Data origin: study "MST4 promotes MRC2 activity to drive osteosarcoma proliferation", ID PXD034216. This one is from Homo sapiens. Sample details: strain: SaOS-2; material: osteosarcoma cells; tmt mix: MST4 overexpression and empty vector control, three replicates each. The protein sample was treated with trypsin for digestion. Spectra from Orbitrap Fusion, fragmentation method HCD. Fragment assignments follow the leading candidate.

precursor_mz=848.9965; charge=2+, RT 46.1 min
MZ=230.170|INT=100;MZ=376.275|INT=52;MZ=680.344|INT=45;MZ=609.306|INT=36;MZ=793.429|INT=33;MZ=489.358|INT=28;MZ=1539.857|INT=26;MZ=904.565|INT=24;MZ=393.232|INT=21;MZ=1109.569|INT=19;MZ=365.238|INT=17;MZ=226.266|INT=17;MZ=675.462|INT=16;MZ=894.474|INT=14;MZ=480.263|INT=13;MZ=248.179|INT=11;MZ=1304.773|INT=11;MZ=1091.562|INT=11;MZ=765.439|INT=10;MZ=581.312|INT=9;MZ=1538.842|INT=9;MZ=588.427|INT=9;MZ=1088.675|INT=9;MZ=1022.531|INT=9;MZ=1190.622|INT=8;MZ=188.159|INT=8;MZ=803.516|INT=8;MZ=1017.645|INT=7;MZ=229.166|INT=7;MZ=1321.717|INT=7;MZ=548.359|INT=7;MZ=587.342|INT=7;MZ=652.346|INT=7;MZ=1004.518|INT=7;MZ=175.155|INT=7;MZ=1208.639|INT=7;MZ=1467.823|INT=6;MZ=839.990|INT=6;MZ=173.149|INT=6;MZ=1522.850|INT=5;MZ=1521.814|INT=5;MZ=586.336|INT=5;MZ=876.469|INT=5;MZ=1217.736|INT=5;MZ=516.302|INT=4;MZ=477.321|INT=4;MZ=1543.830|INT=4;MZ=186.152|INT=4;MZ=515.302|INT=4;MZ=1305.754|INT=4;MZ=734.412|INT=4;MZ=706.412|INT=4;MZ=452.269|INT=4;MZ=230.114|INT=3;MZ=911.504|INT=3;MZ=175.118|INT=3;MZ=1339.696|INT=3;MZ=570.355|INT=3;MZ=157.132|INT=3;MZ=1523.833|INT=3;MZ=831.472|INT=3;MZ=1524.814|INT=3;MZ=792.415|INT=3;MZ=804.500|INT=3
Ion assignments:
- 376.28: y1
- 489.36: y2
- 588.43: y3
- 675.46: y4
- 803.52: y5
- 904.57: y6
- 1017.65: y7
- 1088.68: y8
- 1217.74: y9
- 1304.77: y10
- 393.23: b1
- 480.26: b2
- 609.31: b3
- 680.34: b4
- 793.43: b5
- 894.47: b6
- 1022.53: b7
- 1109.57: b8
- 1208.64: b9
- 1321.72: b10
- 876.47: b6-H2O
- 1004.52: b7-H2O
- 1091.56: b8-H2O
- 1190.62: b9-H2O
- 365.24: a1
- 452.27: a2
- 581.31: a3
- 652.35: a4
- 839.99: p-H2O^2+
- 230.11: internal TQ
- 230.17: intact tag
Peptide: [TMT6plex]-YSEAITQSVLK[TMT6plex] - confident
Modifications: a TMT 6/10/11-plex tag on the N-terminus and a TMT 6/10/11-plex tag on K11
Elemental formula: C71[13C]8H131N15[15N]2O23
Theoretical neutral mass: 1695.9813 Da
Explained intensity: 73%